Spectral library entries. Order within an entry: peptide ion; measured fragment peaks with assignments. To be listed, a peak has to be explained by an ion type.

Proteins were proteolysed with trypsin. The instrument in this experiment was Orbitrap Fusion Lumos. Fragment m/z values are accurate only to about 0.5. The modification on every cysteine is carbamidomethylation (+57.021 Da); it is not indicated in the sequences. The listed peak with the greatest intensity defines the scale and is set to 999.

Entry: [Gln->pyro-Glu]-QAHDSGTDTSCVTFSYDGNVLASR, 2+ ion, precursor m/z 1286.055
110.1, 257 "immonium H"
158.1, 30 "y1-NH3"
175.1, 145 "y1"
262.1, 126 "y2"
292.1, 300 "a3"
316.1, 40 "y3-NH3"
320.2, 640 "b3"
333.2, 230 "y3"
407.3, 90 "a4"
435.2, 827 "b4"
436.2, 235 "b4 13C"
446.2, 252 "y4"
447.2, 78 "y4 13C"
494.3, 181 "a5"
504.1, 171 "b5-H2O"
522.2, 453 "b5"
523.1, 134 "b5 13C"
545.3, 67 "y5"
561.2, 156 "b6-H2O"
579.2, 207 "b6"
580.2, 55 "b6 13C"
659.4, 84 "y6"
662.3, 135 "b7-H2O"
680.3, 116 "b7"
699.3, 52 "y7-NH3"
716.3, 999 "y7"
717.3, 365 "y7 13C"
777.2, 105 "b8-H2O"
795.2, 441 "b8"
796.3, 134 "b8 13C"
831.4, 202 "y8"
832.4, 100 "y8 13C"
878.4, 134 "b9-H2O"
896.4, 137 "b9"
897.3, 46 "b9 13C"
966.2, 37 "b10-NH3"
994.5, 29 "y9"
1329.7, 33 "y12"
Match confidence: 99%

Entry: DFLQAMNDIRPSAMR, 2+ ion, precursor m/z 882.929
120.1, 79 "immonium F"
158.1, 36 "y1-NH3"
175.1, 374 "y1"
235.1, 320 "a2"
263.1, 432 "b2"
306.1, 48 "y2"
376.1, 212 "b3"
377.2, 54 "y3"
415.7, 999 "y7++"
504.2, 77 "b4"
530.2, 92 "y9++"
543.2, 95 "y5-H2O"
561.2, 532 "y5"
575.3, 176 "b5"
631.3, 97 "y11++"
700.4, 133 "y6-NH3"
717.4, 46 "y6"
751.8, 92 "y13++"
812.4, 58 "y7-H2O"
813.4, 225 "y7-NH3"
825.4, 684 "y14++"
830.4, 360 "y7"
928.5, 47 "y8-NH3"
1244.6, 39 "y11-NH3"
Match confidence: 99%

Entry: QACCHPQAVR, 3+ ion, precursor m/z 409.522
110.0, 622 "immonium H"
158.1, 47 "y1-NH3"
172.2, 33 "a2"
175.2, 178 "y1"
200.1, 38 "b2"
285.8, 295 "y5++"
345.1, 216 "y3"
354.2, 80 "y6++"
367.2, 91 "y9+++"
403.5, 223 "prec-H2O+++"
434.3, 128 "y7++"
456.3, 125 "y4-NH3"
473.2, 249 "y4"
474.1, 67 "y4 13C"
514.1, 124 "y8++"
570.3, 999 "y5"
571.4, 47 "y5 13C"
639.2, 37 "b5-H2O"
707.3, 118 "y6"
Match confidence: 99%

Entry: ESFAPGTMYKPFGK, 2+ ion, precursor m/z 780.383
120.1, 999 "immonium F"
129.1, 193 "y1-H2O"
147.1, 145 "y1"
187.2, 89 "y2-NH3"
204.2, 188 "y2"
217.2, 222 "b2"
346.2, 554 "b3-H2O"
364.2, 275 "b3"
430.3, 228 "y4-H2O"
448.3, 559 "y4"
486.3, 157 "y8++"
563.3, 519 "y10++"
576.4, 194 "y5"
739.5, 224 "y6"
870.6, 127 "y7"
Match confidence: 99%

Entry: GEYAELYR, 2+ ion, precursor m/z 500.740
136.1, 453 "immonium Y"
157.1, 31 "y1-H2O"
159.1, 439 "a2"
175.1, 113 "y1"
187.2, 331 "b2"
321.2, 48 "y2-NH3"
338.2, 64 "y2"
407.8, 999 "y6++"
434.3, 36 "y3-NH3"
451.3, 190 "y3"
550.3, 82 "b5"
551.3, 31 "b5 13C"
562.3, 35 "y4-H2O"
580.2, 247 "y4"
651.3, 311 "y5"
814.4, 748 "y6"
Match confidence: 99%

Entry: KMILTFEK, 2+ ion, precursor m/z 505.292
120.1, 114 "immonium F"
129.1, 999 "y1-H2O"
147.1, 578 "y1"
232.1, 81 "a2"
242.1, 266 "b2-H2O"
260.1, 473 "b2"
356.2, 476 "b3-NH3"
423.1, 213 "y3"
441.2, 102 "y7++"
524.3, 269 "y4"
569.3, 35 "b5-H2O"
587.2, 51 "b5"
619.3, 47 "y5-H2O"
637.3, 315 "y5"
716.4, 46 "b6-H2O"
750.4, 394 "y6"
881.4, 427 "y7"
Match confidence: 99%